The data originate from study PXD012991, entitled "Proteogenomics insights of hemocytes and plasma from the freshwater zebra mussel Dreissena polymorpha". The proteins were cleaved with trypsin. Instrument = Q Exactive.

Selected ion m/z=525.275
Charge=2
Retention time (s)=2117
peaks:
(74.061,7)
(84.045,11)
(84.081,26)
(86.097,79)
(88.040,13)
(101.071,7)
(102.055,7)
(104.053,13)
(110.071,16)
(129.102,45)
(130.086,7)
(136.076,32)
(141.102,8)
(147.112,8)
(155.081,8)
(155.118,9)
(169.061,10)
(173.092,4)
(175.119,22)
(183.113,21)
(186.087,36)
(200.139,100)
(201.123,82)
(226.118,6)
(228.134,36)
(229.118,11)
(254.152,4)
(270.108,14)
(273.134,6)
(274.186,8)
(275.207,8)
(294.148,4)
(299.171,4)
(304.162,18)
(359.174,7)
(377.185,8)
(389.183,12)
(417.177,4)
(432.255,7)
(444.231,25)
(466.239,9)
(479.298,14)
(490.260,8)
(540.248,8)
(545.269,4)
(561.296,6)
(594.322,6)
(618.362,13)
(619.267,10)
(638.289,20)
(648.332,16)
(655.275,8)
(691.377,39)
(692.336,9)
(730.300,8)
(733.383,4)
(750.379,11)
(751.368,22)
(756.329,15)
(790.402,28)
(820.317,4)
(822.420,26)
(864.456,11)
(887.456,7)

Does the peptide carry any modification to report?
No, none.

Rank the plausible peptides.
NIMPDGFKK
How sure: 0.99

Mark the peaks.
| m/z | ion |
|---|---|
| 147.11 | y1 |
| 275.21 | y2 |
| 479.30 | y4 |
| 594.32 | y5 |
| 691.38 | y6 |
| 822.42 | y7 |
| 228.13 | b2 |
| 359.17 | b3 |
| 129.10 | y1-H2O |
| 130.09 | y1-NH3 |
| 200.14 | a2 |
| 270.11 | internal PDG |
| 417.18 | internal PDGF |
| 545.27 | internal PDGFK |
| 84.08 | immonium K-NH3 |
| 86.10 | immonium L/I |
| 88.04 | immonium D |
| 104.05 | immonium M |

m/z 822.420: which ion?
That peak, m/z 822.420, is y7: the last 7 residues (MPDGFKK), charge 1+.

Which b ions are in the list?
b2 and b3.

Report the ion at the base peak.
The peak at m/z 200.139 is a2: the first 2 residues (NI), charge 1+, minus CO.